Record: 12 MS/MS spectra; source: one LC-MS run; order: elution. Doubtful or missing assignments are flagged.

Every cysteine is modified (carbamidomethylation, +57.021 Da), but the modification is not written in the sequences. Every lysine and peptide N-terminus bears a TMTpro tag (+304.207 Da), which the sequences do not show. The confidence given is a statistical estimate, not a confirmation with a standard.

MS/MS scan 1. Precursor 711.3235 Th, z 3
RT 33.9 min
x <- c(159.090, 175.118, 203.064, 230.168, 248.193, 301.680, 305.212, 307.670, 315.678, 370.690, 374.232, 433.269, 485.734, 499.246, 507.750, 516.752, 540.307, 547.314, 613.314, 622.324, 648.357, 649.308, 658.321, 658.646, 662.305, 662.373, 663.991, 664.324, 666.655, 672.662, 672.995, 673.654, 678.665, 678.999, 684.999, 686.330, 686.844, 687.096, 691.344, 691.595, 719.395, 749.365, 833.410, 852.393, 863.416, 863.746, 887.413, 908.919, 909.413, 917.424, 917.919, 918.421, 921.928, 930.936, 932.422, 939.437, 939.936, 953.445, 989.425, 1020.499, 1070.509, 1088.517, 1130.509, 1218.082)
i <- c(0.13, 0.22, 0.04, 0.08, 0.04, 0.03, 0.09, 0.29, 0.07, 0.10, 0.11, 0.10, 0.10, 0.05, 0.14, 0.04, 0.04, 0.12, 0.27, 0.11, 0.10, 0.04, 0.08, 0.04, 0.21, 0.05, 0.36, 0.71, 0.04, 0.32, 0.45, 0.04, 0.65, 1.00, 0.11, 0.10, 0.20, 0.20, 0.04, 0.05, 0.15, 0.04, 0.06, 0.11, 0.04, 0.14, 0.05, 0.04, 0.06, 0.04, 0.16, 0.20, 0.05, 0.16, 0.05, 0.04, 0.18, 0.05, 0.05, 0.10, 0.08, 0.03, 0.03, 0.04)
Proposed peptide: QNTAWDTETS[Phospho]PRGER (leaning) or QNTAWDT[Phospho]ETSPRGER (doubtful) or QNTAWDTET[Phospho]SPRGER (doubtful)
The peaks do not settle the modification site.
Neutral mass: 2130.949 Da
Fragment annotation for the first candidate:
m/z 175.118: y1
m/z 307.670: y5^2
m/z 433.269: b1
m/z 547.314: b2
m/z 648.357: b3
m/z 719.395: b4
m/z 1020.499: b6
m/z 507.750: y9-H3PO4^2
m/z 678.665: precursor-H3PO4^3
m/z 159.090: imm. W
m/z 305.212: whole tag
m/z 678.999: precursor-H3PO4^3 isotope

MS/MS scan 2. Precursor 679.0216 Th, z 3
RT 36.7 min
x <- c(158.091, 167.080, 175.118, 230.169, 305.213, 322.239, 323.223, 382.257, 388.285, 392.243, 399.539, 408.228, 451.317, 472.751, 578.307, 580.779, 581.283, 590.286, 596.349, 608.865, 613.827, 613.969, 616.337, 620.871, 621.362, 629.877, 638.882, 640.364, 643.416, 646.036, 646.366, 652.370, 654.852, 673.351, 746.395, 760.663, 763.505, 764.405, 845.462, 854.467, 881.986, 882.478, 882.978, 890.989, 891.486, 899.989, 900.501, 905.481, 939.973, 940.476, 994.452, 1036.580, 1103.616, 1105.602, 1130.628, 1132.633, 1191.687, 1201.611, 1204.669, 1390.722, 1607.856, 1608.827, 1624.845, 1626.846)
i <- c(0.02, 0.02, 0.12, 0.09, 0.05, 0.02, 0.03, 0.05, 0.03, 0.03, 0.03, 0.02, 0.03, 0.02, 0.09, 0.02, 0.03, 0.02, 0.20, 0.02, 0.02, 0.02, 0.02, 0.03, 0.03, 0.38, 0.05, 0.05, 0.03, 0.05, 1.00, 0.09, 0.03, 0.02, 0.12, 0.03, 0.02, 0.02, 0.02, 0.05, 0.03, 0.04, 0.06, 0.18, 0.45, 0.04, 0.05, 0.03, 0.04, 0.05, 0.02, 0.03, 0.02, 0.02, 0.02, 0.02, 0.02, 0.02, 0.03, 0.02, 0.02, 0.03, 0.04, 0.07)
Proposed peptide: SADVS[Phospho]PTTEGVKR (fairly confident)
Error: -10.5 ppm
Matched intensity: 41%
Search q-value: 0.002
Neutral mass: 2034.043 Da
Fragment annotation:
m/z 175.118: y1
m/z 763.505: y4
m/z 382.257: y4^2
m/z 1191.687: y8
m/z 596.349: y8^2
m/z 392.243: b1
m/z 578.307: b3
m/z 158.091: y1-NH3
m/z 746.395: b5-H3PO4
m/z 881.986: b12-H3PO4^2
m/z 646.366: precursor-H3PO4^3
m/z 673.351: precursor-NH3^3
m/z 305.213: whole tag

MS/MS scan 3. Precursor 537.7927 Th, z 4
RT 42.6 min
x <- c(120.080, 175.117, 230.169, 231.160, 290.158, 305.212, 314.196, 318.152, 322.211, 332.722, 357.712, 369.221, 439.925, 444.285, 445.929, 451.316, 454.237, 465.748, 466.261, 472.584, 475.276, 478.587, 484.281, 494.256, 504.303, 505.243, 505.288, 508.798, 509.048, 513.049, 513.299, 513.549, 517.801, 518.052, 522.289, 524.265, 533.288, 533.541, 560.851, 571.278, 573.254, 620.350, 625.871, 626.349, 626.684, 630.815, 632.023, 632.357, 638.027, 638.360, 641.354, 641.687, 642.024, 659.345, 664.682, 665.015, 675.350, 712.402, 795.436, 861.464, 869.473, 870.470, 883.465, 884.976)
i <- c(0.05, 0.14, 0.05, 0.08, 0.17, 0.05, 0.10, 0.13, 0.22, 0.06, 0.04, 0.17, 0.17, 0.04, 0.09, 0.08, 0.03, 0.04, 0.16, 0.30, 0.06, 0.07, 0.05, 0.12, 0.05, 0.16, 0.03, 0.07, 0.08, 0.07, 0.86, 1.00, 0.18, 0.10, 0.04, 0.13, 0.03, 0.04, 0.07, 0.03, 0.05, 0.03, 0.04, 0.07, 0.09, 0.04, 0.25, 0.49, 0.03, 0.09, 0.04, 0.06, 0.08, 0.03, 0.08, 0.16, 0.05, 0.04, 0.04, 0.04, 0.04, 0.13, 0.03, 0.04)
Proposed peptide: RPS[Phospho]SSEIITEGKR (fairly confident)
Error: -8.4 ppm
Matched intensity: 37%
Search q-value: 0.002
Neutral mass: 2147.142 Da
Fragment annotation:
m/z 175.117: y1
m/z 332.722: y3^2
m/z 504.303: y6^2
m/z 560.851: y7^2
m/z 712.402: y10^2
m/z 231.160: b1^2
m/z 571.278: b7^2
m/z 795.436: y12-H3PO4^2
m/z 314.196: b3-H3PO4^2
m/z 357.712: b4-H3PO4^2
m/z 465.748: b6-H3PO4^2
m/z 522.289: b7-H3PO4^2
m/z 513.299: precursor-H3PO4^4
m/z 533.288: precursor-H2O^4
m/z 533.541: precursor-NH3^4
m/z 305.212: whole tag
m/z 513.549: precursor-H3PO4^4 isotope

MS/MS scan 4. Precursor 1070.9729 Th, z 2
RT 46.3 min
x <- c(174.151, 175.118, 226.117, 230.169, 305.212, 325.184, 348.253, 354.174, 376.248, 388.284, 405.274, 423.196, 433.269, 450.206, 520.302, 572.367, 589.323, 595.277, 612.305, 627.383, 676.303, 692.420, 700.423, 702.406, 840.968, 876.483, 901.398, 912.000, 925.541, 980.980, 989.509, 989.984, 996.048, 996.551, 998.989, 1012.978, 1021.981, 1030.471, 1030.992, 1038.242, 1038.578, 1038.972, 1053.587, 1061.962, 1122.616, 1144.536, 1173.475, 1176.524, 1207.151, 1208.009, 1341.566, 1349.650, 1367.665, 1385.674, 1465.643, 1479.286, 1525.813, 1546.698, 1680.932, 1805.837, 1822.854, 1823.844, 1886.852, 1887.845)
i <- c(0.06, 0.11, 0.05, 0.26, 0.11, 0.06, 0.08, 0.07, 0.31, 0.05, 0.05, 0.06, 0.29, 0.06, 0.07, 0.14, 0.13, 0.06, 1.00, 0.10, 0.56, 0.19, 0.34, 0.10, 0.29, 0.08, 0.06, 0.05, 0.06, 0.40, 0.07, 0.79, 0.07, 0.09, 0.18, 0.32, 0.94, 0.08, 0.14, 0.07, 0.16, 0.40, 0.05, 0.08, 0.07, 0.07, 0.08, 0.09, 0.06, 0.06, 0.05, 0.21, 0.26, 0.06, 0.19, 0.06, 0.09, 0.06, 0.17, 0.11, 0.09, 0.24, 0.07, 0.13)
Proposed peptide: QSS[Phospho]LTFQSSDPEQM[Oxidation]R (fairly confident)
Error: -7.3 ppm
Matched intensity: 42%
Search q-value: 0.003
Neutral mass: 2139.931 Da
Fragment annotation:
m/z 175.118: y1
m/z 450.206: y3
m/z 676.303: y5
m/z 1341.566: y11
m/z 433.269: b1
m/z 520.302: b2
m/z 1465.643: b10
m/z 612.305: y5-CH4SO
m/z 901.398: y8-CH4SO
m/z 1176.524: y10-CH4SO
m/z 589.323: b3-H3PO4
m/z 702.406: b4-H3PO4
m/z 1367.665: b10-H3PO4
m/z 405.274: a1
m/z 1021.981: precursor-H3PO4^2
m/z 1038.972: precursor-CH4SO^2
m/z 1061.962: precursor-H2O^2
m/z 305.212: whole tag

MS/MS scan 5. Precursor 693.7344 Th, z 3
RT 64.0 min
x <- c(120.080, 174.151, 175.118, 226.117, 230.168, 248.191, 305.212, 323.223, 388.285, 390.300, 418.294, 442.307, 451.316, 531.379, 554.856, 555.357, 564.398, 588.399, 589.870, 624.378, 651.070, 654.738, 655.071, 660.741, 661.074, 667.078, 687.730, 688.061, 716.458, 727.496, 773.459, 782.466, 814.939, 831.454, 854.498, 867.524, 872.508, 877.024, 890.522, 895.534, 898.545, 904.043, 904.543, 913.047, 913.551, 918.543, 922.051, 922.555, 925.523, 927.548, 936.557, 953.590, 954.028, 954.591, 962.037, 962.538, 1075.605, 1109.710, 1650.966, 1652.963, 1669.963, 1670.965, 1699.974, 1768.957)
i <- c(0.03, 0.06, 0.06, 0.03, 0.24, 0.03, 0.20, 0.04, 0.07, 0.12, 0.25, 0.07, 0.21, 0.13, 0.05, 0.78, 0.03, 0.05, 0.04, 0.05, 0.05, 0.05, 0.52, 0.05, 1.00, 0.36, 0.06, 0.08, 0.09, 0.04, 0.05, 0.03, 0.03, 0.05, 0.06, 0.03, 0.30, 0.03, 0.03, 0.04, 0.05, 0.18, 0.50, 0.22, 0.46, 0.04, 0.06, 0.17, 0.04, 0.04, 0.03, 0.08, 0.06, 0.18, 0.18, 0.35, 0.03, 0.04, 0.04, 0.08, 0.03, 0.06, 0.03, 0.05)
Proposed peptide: ILGQSS[Phospho]PEKK (fairly confident)
Error: -7.0 ppm
Matched intensity: 41%
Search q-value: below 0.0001
Neutral mass: 2078.181 Da
Fragment annotation:
m/z 451.316: y1
m/z 442.307: y2^2
m/z 1109.710: y4
m/z 555.357: y4^2
m/z 831.454: y9^2
m/z 418.294: b1
m/z 531.379: b2
m/z 588.399: b3
m/z 716.458: b4
m/z 814.939: b9^2
m/z 589.870: y5-H3PO4^2
m/z 782.466: y9-H3PO4^2
m/z 872.508: b6-H3PO4
m/z 390.300: a1
m/z 661.074: precursor-H3PO4^3
m/z 687.730: precursor-H2O^3
m/z 688.061: precursor-NH3^3
m/z 305.212: whole tag

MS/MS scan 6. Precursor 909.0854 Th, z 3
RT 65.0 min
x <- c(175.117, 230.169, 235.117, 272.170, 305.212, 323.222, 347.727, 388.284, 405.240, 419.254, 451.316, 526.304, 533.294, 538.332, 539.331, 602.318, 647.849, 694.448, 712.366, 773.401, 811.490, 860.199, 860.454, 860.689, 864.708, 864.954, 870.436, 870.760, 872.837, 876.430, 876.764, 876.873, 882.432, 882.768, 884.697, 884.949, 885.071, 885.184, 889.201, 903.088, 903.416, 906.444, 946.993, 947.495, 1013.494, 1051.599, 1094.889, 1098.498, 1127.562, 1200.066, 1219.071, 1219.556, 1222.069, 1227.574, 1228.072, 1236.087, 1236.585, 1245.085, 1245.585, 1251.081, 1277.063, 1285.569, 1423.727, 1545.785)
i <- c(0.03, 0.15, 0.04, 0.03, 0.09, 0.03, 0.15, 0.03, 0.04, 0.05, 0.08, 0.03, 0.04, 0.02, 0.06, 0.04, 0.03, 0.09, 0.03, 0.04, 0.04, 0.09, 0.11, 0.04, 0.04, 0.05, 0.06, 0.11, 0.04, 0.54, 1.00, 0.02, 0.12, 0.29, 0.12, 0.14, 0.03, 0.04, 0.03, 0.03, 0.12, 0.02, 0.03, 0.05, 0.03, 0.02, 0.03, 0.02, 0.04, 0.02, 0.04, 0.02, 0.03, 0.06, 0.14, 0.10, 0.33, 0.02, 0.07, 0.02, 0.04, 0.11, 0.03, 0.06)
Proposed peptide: NNS[Phospho]NTCNIENELEDSRK (fairly confident)
Error: -12.0 ppm
Matched intensity: 44%
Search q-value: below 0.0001
Neutral mass: 2724.234 Da
Fragment annotation:
m/z 451.316: y1
m/z 694.448: y3
m/z 347.727: y3^2
m/z 405.240: y4^2
m/z 1051.599: y6
m/z 526.304: y6^2
m/z 647.849: y8^2
m/z 1423.727: y9
m/z 712.366: y9^2
m/z 1013.494: y14^2
m/z 419.254: b1
m/z 533.294: b2
m/z 602.318: b3-H3PO4
m/z 876.430: precursor-H3PO4^3
m/z 903.088: precursor-H2O^3
m/z 903.416: precursor-NH3^3
m/z 305.212: whole tag
m/z 876.764: precursor-H3PO4^3 isotope

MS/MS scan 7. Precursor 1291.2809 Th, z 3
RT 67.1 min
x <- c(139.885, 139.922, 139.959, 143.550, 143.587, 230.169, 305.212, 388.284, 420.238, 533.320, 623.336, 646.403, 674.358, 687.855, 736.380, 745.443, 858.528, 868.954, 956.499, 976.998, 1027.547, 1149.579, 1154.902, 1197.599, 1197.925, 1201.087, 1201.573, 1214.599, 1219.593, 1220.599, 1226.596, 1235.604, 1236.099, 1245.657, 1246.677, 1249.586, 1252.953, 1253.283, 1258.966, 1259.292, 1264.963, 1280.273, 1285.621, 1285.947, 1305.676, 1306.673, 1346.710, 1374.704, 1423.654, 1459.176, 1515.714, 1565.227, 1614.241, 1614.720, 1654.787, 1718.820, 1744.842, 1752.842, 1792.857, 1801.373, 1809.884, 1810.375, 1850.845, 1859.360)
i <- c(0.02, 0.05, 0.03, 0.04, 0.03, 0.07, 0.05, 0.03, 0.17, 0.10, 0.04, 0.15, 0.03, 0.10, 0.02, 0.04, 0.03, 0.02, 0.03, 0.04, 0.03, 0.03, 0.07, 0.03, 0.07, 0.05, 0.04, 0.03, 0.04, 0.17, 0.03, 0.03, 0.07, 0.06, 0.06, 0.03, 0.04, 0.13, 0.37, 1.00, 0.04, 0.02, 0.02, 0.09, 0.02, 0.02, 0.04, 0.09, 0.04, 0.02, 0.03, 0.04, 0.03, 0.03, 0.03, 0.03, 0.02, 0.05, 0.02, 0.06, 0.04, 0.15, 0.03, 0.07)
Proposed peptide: DLLPSGSRDEPPPASQSTSQDCSQALKQS[Phospho]P (fairly confident)
Error: -9.9 ppm
Matched intensity: 28%
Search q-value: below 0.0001
Neutral mass: 3870.821 Da
Fragment annotation:
m/z 956.499: y5
m/z 1027.547: y6
m/z 1249.586: y20^2
m/z 420.238: b1
m/z 533.320: b2
m/z 646.403: b3
m/z 1245.657: b9
m/z 623.336: b9^2
m/z 1374.704: b10
m/z 687.855: b10^2
m/z 736.380: b11^2
m/z 868.954: b14^2
m/z 1235.604: b21^2
m/z 745.443: y4-H3PO4
m/z 858.528: y5-H3PO4
m/z 1226.596: b21-H2O^2
m/z 1346.710: a10
m/z 1285.621: precursor-NH3^3
m/z 305.212: whole tag
m/z 1236.099: b21^2 isotope
m/z 1285.947: precursor-NH3^3 isotope

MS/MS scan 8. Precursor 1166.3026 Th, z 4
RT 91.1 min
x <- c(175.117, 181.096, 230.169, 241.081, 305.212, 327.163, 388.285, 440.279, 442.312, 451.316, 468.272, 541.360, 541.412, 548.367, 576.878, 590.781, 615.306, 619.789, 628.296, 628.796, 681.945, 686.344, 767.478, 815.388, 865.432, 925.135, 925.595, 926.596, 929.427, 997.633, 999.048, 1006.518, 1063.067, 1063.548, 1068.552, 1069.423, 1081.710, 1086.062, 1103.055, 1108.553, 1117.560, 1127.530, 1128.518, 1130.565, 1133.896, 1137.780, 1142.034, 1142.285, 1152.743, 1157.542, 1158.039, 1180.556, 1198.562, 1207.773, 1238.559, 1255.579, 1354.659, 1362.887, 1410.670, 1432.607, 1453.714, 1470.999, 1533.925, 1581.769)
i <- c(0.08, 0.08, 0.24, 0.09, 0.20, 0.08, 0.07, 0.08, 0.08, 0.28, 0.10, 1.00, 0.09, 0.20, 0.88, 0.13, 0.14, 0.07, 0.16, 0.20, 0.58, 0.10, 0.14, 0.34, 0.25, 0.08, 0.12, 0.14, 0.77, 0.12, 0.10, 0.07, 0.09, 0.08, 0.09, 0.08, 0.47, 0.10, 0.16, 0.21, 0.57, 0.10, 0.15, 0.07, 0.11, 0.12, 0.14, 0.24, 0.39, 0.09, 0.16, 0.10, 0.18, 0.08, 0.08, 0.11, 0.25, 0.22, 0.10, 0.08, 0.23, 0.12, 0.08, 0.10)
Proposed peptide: YM[Oxidation]AENPTAGVVQEEEEDNLEYDS[Phospho]DGNPIAPTKK (fairly confident) or YM[Oxidation]AENPTAGVVQEEEEDNLEY[Phospho]DSDGNPIAPTKK (doubtful)
The peaks do not settle the modification site.
Error: -8.1 ppm
Matched intensity: 62%
Neutral mass: 4661.181 Da
Fragment annotation for the first candidate:
m/z 451.316: y1
m/z 442.312: y2^2
m/z 1081.710: y4
m/z 541.360: y4^2
m/z 1152.743: y5
m/z 576.878: y5^2
m/z 1362.887: y7
m/z 681.945: y7^2
m/z 1533.925: y9
m/z 767.478: y9^2
m/z 468.272: b1
m/z 615.306: b2
m/z 686.344: b3
m/z 815.388: b4
m/z 929.427: b5
m/z 1127.530: b7
m/z 1198.562: b8
m/z 1255.579: b9
m/z 1354.659: b10
m/z 1453.714: b11
m/z 1581.769: b12
m/z 1063.067: y14-H3PO4^2
m/z 1103.055: y14-H2O^2
m/z 865.432: b5-CH4SO
m/z 1180.556: b8-H2O
m/z 1238.559: b9-NH3
m/z 440.279: a1
m/z 327.163: internal-PTAG
m/z 305.212: whole tag

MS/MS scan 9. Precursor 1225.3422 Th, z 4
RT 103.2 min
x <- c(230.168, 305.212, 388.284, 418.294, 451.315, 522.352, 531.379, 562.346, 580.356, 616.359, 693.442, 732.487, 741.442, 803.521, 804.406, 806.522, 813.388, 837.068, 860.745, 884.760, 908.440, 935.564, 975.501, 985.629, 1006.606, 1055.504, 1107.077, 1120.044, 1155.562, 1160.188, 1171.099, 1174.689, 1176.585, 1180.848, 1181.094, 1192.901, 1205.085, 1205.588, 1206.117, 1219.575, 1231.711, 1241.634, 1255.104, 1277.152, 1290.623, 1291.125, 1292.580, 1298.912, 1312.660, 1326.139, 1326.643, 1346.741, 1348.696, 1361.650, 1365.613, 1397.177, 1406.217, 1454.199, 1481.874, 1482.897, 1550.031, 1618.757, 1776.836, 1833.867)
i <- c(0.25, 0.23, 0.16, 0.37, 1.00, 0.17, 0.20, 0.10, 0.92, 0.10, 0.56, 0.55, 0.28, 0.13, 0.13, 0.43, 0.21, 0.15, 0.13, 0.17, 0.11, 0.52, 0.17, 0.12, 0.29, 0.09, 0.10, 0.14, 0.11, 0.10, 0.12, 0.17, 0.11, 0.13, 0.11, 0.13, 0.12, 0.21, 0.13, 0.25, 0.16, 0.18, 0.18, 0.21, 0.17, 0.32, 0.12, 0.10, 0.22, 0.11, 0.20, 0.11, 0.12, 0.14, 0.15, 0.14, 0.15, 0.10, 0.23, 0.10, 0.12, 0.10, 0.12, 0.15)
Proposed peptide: FKRPQFS[Phospho]PTGDCQAEAAAAANGTGGEEDDGPAAELLEK (fairly confident)
Error: -5.9 ppm
Matched intensity: 64%
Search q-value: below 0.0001
Neutral mass: 4897.340 Da
Fragment annotation:
m/z 451.315: y1
m/z 580.356: y2
m/z 693.442: y3
m/z 806.522: y4
m/z 935.564: y5
m/z 1006.606: y6
m/z 1174.689: y8
m/z 1231.711: y9
m/z 616.359: y9^2
m/z 1346.741: y10
m/z 1833.867: y15
m/z 975.501: b11^2
m/z 1055.504: b12^2
m/z 1219.575: b15^2
m/z 813.388: b15^3
m/z 1255.104: b16^2
m/z 837.068: b16^3
m/z 1290.623: b17^2
m/z 860.745: b17^3
m/z 1326.139: b18^2
m/z 1361.650: b19^2
m/z 1397.177: b20^2
m/z 1454.199: b21^2
m/z 562.346: y2-H2O
m/z 908.440: y15-H2O^2
m/z 1481.874: b7-H3PO4
m/z 741.442: b7-H3PO4^2
m/z 1206.117: b16-H3PO4^2
m/z 1241.634: b17-H3PO4^2
m/z 1277.152: b18-H3PO4^2
m/z 1312.660: b19-H3PO4^2
m/z 305.212: whole tag
m/z 1291.125: b17^2 isotope
m/z 1326.643: b18^2 isotope

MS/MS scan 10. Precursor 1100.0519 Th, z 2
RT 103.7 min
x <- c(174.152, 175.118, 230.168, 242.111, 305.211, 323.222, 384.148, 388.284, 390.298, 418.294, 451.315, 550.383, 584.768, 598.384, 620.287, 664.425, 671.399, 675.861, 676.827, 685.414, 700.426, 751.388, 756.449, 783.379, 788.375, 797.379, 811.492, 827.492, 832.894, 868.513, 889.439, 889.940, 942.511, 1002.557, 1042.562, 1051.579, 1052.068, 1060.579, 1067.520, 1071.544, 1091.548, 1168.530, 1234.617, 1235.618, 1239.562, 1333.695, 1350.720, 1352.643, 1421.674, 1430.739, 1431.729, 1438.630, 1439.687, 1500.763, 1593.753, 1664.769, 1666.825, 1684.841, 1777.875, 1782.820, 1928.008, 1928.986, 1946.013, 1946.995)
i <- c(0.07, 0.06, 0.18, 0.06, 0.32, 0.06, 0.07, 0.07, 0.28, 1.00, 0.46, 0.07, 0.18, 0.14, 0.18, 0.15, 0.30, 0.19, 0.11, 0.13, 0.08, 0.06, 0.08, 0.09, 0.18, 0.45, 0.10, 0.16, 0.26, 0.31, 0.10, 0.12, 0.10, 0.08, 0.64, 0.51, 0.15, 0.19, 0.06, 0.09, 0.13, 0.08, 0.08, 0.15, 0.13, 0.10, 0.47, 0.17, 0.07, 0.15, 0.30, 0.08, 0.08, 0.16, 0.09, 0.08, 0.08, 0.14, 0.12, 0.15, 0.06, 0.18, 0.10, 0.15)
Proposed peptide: LPSS[Phospho]PVYEDAASFK (fairly confident) or LPS[Phospho]SPVYEDAASFK (doubtful)
The peaks do not settle the modification site.
Error: -12.0 ppm
Matched intensity: 31%
Neutral mass: 2198.089 Da
Fragment annotation for the first candidate:
m/z 451.315: y1
m/z 598.384: y2
m/z 685.414: y3
m/z 756.449: y4
m/z 827.492: y5
m/z 942.511: y6
m/z 1071.544: y7
m/z 1234.617: y8
m/z 1333.695: y9
m/z 1430.739: y10
m/z 418.294: b1
m/z 671.399: b4-H3PO4
m/z 390.298: a1
m/z 1091.548: precursor-NH3^2
m/z 305.211: whole tag

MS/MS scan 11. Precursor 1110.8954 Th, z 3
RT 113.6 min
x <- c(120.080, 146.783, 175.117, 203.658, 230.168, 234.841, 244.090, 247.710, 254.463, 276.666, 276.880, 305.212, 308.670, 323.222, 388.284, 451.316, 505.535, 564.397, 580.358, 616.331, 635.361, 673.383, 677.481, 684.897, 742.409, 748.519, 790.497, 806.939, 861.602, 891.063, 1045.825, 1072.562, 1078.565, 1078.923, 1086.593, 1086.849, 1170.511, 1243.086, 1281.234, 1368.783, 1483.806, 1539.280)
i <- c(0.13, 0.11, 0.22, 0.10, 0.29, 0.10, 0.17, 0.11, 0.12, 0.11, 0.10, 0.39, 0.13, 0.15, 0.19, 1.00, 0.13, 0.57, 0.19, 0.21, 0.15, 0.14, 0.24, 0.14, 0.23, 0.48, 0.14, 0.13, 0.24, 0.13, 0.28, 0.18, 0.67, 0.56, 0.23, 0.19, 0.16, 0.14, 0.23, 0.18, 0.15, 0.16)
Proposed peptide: SKQSETVDQNSDS[Phospho]DEMLAILK (tentative) or SKQSETVDQNS[Phospho]DSDEMLAILK (tentative)
The peaks do not settle the modification site.
Neutral mass: 3329.664 Da
Fragment annotation for the first candidate:
m/z 451.316: y1
m/z 564.397: y2
m/z 677.481: y3
m/z 748.519: y4
m/z 861.602: y5
m/z 635.361: b6^2
m/z 1368.783: b7
m/z 684.897: b7^2
m/z 1483.806: b8
m/z 742.409: b8^2
m/z 1243.086: b17-H3PO4^2
m/z 305.212: whole tag

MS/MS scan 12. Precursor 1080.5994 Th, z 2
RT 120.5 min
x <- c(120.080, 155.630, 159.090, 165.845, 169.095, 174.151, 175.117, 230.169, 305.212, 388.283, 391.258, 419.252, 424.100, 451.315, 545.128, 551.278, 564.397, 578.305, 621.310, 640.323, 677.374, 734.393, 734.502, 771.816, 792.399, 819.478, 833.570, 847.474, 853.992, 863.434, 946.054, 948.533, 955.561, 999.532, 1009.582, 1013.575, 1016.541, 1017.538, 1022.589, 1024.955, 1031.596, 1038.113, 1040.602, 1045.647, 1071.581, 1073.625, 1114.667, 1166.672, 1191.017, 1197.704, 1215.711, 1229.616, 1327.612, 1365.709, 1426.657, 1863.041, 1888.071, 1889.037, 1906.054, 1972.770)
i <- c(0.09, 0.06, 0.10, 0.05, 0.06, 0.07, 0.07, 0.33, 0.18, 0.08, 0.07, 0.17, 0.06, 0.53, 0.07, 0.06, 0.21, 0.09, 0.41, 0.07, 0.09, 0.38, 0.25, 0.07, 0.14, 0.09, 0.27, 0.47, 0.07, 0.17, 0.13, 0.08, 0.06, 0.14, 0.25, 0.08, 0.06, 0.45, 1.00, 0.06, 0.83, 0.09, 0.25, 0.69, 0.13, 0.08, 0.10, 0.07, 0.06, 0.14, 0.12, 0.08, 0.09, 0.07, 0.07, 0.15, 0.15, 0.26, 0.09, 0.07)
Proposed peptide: NSDLLTS[Phospho]PDVGLLK (fairly confident)
Error: +4.9 ppm
Matched intensity: 51%
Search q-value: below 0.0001
Neutral mass: 2159.184 Da
Fragment annotation:
m/z 451.315: y1
m/z 564.397: y2
m/z 734.502: y4
m/z 833.570: y5
m/z 1045.647: y7
m/z 419.252: b1
m/z 621.310: b3
m/z 734.393: b4
m/z 847.474: b5
m/z 1426.657: b10
m/z 1114.667: y8-H3PO4
m/z 1215.711: y9-H3PO4
m/z 1017.538: b7-H3PO4
m/z 1229.616: b9-H3PO4
m/z 391.258: a1
m/z 819.478: a5
m/z 1031.596: precursor-H3PO4^2
m/z 1071.581: precursor-H2O^2
m/z 305.212: whole tag

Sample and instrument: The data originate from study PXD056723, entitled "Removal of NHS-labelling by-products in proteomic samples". The study's record names Homo sapiens and Bos taurus. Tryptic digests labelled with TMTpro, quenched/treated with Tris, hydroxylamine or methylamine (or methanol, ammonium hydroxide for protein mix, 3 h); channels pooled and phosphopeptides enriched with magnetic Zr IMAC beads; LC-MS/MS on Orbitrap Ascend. Recorded for this sample: strain: Expi293; material: cell line tryptic peptides; treatment: pooled quench conditions; extract: phosphopeptide enriched (Zr IMAC); pooled channels: Tris, hydroxylamine, methylamine quench. Proteolysis: trypsin. Mass spectrometer Orbitrap Ascend, fragmentation HCD.